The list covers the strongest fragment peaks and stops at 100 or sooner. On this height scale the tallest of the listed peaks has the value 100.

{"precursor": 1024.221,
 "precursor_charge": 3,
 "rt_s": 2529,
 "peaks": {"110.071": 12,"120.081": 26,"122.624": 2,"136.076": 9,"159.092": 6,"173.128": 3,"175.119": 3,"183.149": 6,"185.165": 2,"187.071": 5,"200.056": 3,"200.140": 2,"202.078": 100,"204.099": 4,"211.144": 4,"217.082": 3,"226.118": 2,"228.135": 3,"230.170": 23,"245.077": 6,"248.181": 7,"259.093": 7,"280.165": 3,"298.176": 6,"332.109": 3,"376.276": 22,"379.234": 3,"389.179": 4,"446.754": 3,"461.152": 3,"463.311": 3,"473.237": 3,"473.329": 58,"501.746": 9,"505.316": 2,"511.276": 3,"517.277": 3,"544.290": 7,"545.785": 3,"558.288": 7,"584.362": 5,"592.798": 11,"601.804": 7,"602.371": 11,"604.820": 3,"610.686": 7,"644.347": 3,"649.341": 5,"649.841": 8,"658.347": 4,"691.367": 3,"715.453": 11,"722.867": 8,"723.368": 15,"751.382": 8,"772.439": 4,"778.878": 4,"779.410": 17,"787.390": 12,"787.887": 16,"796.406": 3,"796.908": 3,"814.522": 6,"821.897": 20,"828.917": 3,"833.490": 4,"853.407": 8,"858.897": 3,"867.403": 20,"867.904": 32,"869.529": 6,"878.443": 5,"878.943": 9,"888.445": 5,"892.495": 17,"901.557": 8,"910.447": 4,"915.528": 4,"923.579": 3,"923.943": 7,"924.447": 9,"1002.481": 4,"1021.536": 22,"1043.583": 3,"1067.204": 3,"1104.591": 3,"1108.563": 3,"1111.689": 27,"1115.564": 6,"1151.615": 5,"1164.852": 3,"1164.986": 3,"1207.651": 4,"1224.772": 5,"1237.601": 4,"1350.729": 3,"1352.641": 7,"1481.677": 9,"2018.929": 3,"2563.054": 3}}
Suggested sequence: [+229.1629]-ETYQHGGISLEEC[+57.0215]IIPISVLEPK[+229.1629] 99%
Elemental formula: C132[13C]8H226N30[15N]2O42S
Explained intensity: 46%
Bond coverage: 18 of 22
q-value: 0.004
Source protein: PglZ domain-containing protein (EG352_10265, A0A4U8VKE5)
Protein positions: 492-514
Explained peaks:
imm. H	110.07
imm. Y	136.08
internal GGI	228.14
cleaved tag	230.17
internal PIS-18	280.17
internal PIS	298.18
y1	376.28
b6(2+)	473.24
y2	473.33
b7(2+)	501.75
b8(2+)	558.29
y3-18	584.36
b9-18(2+)	592.80
b9(2+)	601.80
y3	602.37
b10-18(2+)	649.34
b10(2+)	658.35
y4	715.45
b11(2+)	722.87
b4	751.38
b12-17(2+)	778.88
b12(2+)	787.39
b12(2+) iso1	787.89
y5	814.52
b13-17(2+)	858.90
b13(2+)	867.40
b13(2+) iso1	867.90
b5	888.45
y6	901.56
b14(2+)	923.94
b14(2+) iso1	924.45
b7	1002.48
y8	1111.69
b8	1115.56
y9	1224.77

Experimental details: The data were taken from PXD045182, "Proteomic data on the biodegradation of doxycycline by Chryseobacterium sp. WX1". Sample origin: Chryseobacterium sp. P567. The sample: strain: WX1; material: cells; time: 24 h; medium: doxycycline degradation medium. Proteins were cut into peptides with trypsin. Tandem mass spectra were obtained on Orbitrap Exploris 480 by means of HCD fragmentation.